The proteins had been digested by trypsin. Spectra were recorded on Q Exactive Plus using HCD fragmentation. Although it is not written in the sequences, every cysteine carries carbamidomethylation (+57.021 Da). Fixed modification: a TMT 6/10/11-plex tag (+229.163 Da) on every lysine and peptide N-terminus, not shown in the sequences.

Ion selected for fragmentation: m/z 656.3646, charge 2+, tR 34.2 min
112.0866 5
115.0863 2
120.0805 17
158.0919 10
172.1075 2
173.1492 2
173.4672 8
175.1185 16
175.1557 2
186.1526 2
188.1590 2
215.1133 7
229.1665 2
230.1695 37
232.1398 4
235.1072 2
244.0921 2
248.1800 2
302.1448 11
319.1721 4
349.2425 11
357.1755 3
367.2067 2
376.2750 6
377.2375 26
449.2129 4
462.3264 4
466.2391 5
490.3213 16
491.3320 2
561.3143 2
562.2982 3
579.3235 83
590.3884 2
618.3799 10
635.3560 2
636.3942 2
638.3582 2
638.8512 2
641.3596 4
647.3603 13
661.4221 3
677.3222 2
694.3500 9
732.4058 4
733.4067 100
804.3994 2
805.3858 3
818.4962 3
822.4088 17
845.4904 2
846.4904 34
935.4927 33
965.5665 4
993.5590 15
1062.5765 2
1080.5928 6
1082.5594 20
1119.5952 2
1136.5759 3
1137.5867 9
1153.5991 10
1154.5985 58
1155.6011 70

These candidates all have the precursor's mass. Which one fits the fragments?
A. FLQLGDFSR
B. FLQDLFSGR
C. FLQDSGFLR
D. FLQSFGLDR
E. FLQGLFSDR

Option: B; peptide: FLQDLFSGR. b and y ion matches: 7 for A, 15 for B, 9 for C, 7 for D and 8 for E.

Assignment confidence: confident, 99%
Marked peaks:
112.0866: imm(R-NH3)
120.0805: imm(F)
158.0919: y1-NH3
175.1185: y1
215.1133: y2-NH3
230.1695: intact tag
232.1398: y2
235.1072: internal-FS
244.0921: internal-QD
302.1448: y3-NH3
319.1721: y3
349.2425: a1
357.1755: internal-LQD
377.2375: b1
449.2129: y4-NH3
462.3264: a2
466.2391: y4
490.3213: b2
561.3143: y5-H2O
562.2982: y5-NH3
579.3235: y5
590.3884: a3
618.3799: b3
647.3603: precursor-H2O++
677.3222: y6-NH3
694.3500: y6
733.4067: b4
804.3994: y7-H2O
805.3858: y7-NH3
818.4962: a5
822.4088: y7
846.4904: b5
935.4927: y8
965.5665: a6
993.5590: b6
1062.5765: b7-H2O
1080.5928: b7
1119.5952: b8-H2O